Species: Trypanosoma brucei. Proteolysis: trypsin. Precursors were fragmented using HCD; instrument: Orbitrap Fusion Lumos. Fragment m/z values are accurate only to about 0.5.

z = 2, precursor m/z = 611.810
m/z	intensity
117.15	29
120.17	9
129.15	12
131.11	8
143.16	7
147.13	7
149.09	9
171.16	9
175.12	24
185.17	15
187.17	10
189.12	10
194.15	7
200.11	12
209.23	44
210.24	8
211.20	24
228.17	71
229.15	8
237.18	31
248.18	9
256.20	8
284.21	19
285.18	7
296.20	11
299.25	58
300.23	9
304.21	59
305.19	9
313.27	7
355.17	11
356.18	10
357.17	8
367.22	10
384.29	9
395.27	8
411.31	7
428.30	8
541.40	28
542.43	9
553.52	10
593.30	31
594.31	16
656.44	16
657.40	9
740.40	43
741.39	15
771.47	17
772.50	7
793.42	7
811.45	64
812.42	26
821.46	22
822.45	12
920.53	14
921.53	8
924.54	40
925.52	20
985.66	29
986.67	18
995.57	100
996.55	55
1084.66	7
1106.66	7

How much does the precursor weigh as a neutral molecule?
In daltons, 1221.605, from (m/z − 1.00728) × 2.

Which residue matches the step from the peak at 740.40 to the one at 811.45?
A gap of 71.05 fits alanine (A), residue mass 71.04.

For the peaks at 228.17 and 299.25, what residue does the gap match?
The interval measures 71.08 and matches alanine (A), residue mass 71.04.

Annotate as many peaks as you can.
- y1, 175.12
- y2, 304.21
- y5, 593.30
- y6, 740.40
- y7, 811.45
- y8, 924.54
- y9, 995.57
- b2, 228.17
- b3, 299.25
- y7-H2O, 793.42
- y10-NH3, 1106.66
- y10-H2O++, 553.52
- b2-NH3, 211.20
- b4-NH3, 395.27
- a2, 200.11
- a4, 384.29
- imm. F, 120.17
- y5 M+1, 594.31
- y6 M+1, 741.39
- y7 M+1, 812.42
- y8 M+1, 925.52
- y9 M+1, 996.55

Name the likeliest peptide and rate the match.
1. VQALAFSSDER (0.99)